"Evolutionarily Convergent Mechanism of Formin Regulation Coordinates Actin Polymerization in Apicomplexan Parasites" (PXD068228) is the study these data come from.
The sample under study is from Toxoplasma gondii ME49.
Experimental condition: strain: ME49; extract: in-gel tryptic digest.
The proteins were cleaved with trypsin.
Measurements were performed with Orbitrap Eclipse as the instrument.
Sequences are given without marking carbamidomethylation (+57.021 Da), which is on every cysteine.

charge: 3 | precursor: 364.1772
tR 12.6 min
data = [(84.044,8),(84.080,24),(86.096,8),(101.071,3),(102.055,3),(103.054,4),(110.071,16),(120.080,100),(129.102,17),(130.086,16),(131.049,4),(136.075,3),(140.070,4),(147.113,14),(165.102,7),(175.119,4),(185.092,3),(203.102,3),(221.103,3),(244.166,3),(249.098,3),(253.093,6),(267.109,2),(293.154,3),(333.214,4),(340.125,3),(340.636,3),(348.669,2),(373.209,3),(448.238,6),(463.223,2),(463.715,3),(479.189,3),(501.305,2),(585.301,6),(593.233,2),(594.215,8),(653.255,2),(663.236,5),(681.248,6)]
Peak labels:
y1 +K	147.11
y3 +SV	333.21
y4 +D	448.24
y5 +H	585.30
y5++	293.15
y1-H2O	129.10
y1-NH3	130.09
y6-H2O++	348.67
y8-H2O++	463.22
y8-NH3++	463.72
int(EH-H2O)	249.10
int(HD)	253.09
int(EH)	267.11
int(HDS)	340.13
E-H2O immonium	84.04
K-NH3 immonium	84.08
Q immonium	101.07
E immonium	102.06
H immonium	110.07
F immonium	120.08
Likeliest peptide: FQTEHDSVK [firm, 99%]
Modifications: none | Formula: C47H71N13O17 | Taxon: Toxoplasma gondii